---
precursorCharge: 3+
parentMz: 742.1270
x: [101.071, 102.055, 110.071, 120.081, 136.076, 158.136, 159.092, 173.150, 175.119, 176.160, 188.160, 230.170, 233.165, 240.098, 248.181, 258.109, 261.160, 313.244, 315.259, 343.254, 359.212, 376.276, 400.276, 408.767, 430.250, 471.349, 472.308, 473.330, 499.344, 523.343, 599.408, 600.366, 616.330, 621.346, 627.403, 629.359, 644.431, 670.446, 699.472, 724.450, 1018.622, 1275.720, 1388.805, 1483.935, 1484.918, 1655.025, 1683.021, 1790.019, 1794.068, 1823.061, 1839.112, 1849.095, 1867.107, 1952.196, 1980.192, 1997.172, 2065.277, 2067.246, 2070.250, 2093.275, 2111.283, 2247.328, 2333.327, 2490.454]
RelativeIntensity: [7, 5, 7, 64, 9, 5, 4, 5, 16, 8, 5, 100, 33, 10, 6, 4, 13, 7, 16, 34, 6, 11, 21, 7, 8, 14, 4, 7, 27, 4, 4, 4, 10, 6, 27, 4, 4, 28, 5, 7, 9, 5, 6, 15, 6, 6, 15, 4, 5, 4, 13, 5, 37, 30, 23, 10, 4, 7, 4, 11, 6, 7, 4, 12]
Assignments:
* 359.21 = b1 +[TMT6plex]-E
* 430.25 = b2 +A
* 616.33 = b3 +W
* 1484.92 = b7
* 1683.02 = b9 +PT
* 1867.11 = b11 +PS
* 1980.19 = b12 +L
* 2093.28 = b13 +L
* 1849.10 = b11-H2O
* 1655.03 = a9
* 1839.11 = a11
* 1952.20 = a12
* 2065.28 = a13
* 102.06 = imm(E)
* 159.09 = imm(W)
* 230.17 = intact tag
Candidates:
- [TMT6plex]-EAWPGK[TMT6plex]K[TMT6plex]PTPSLLI (confidence 99%)
PTMs: a TMT 6/10/11-plex tag on the N-terminus, a TMT 6/10/11-plex tag on K6 and a TMT 6/10/11-plex tag on K7; Calculated mass: 2223.3600 Da; Mass error: -0.4 ppm; Cleavages seen: 8 of 13; Source protein: Nuclear inhibitor of protein phosphatase 1 (PPP1R8, Q12972); Residues: 338-351; Species: Homo sapiens; Measured neutral mass: 2223.359 Da

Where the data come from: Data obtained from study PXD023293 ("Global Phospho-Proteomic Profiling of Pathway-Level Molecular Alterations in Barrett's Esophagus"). Organism(s): Homo sapiens. The protease used was trypsin. The measurements were made on Q Exactive HF-X. Multiply charged fragments may be listed at their singly charged m/z, since the data were charge-deconvoluted.